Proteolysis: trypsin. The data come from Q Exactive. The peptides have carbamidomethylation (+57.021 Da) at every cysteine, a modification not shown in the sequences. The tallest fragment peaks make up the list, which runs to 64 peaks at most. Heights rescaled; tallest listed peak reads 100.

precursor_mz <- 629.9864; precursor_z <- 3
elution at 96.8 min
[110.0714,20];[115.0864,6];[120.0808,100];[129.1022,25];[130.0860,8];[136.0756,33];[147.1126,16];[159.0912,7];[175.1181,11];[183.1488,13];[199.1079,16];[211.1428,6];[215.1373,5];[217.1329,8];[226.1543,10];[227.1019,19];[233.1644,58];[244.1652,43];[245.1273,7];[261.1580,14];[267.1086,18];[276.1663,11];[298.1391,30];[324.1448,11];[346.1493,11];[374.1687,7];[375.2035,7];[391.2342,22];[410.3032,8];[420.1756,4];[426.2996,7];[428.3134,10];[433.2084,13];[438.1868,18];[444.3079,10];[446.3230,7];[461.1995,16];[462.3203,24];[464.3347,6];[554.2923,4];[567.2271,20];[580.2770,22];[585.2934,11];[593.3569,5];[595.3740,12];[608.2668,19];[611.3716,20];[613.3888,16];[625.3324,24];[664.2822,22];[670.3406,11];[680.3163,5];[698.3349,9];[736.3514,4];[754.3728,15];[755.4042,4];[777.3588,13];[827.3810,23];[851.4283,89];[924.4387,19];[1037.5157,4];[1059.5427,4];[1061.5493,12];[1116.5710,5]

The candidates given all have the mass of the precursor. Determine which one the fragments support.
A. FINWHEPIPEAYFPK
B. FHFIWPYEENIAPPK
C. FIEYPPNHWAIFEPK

A.

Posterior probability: 0.99
Fragment annotation:
ion	m/z
imm(H)	110.0714
imm(F)	120.0808
y1-H2O	129.1022
y1-NH3	130.0860
imm(Y)	136.0756
y1	147.1126
imm(W)	159.0912
int. PI-CO	183.1488
int. EP-CO	199.1079
int. PI	211.1428
int. FP-CO	217.1329
y2-H2O	226.1543
int. EP	227.1019
a2	233.1644
y2	244.1652
int. FP	245.1273
b2	261.1580
int. HE	267.1086
int. PEA	298.1391
int. WH	324.1448
b3	375.2035
y3	391.2342
int. NWH	438.1868
int. PEAY	461.1995
y4	554.2923
int. NWHE	567.2271
int. PEAYF	608.2668
y5	625.3324
a5	670.3406
b5	698.3349
y6	754.3728
b6	827.3810
y7	851.4283
b7	924.4387
b8	1037.5157
y9	1061.5493
b9-H2O	1116.5710